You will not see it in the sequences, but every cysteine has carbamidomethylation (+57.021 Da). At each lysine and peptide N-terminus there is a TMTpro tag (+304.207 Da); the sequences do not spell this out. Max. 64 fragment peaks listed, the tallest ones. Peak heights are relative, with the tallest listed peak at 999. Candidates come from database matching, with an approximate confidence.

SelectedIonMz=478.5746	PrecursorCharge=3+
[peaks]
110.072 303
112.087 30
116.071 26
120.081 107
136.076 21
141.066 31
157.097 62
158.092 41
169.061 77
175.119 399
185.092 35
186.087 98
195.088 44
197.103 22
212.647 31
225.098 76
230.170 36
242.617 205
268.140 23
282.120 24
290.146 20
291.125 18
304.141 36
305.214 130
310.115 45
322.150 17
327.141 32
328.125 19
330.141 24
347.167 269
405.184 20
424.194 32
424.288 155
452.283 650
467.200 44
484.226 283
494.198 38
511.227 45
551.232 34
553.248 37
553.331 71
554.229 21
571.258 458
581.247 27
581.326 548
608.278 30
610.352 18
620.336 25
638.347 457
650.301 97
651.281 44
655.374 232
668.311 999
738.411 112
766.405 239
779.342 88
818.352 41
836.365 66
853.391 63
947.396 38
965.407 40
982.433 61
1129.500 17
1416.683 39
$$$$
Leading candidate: FEGQPSHGDR
P(correct): 0.99
Modifications: only the fixed ones | Calculated mass: 1432.7020 Da | Intensity explained: 88% | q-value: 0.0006 | Order not shown by the fragments: none
Fragment annotation:
mz,ion
668.311,y6+
452.283,b1+
581.326,b2+
571.258,y5+
638.347,b3+
175.119,y1+
110.072,H immonium
484.226,y4+
347.167,y3+
766.405,b4+
242.617,y4++
424.288,a1+
305.214,cleaved tag
738.411,a4+
120.081,F immonium
186.087,int(GQ)
650.301,y6-H2O+
779.342,y7-NH3+
225.098,int(SH)
553.331,a2+
836.365,y8-NH3+
853.391,y8+
157.097,int(PS-CO)
982.433,y9+
310.115,int(HGD)
195.088,int(HG)
651.281,y6-NH3+
467.200,y4-NH3+
158.092,y1-NH3+
965.407,y9-NH3+
494.198,int(PSHGD)
553.248,y5-H2O+
304.141,int(PSH-H2O)
185.092,int(PS)
112.087,R-NH3 immonium
620.336,b3-H2O+
330.141,y3-NH3+
282.120,int(SHG)
197.103,int(SH-CO)
554.229,y5-NH3+
290.146,y2+
610.352,a3+
322.150,int(PSH)

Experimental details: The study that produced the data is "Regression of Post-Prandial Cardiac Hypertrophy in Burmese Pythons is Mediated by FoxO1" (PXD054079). The sample comes from Python bivittatus. Sample conditions: material: heart ventricle tissue; mixed: pooled feeding timepoints (TMT multiplex). Enzyme used for proteolysis: trypsin. Mass spectrometer: Q Exactive HF-X. Processing: isotope clusters collapsed and converted to charge 1; other peaks left as measured.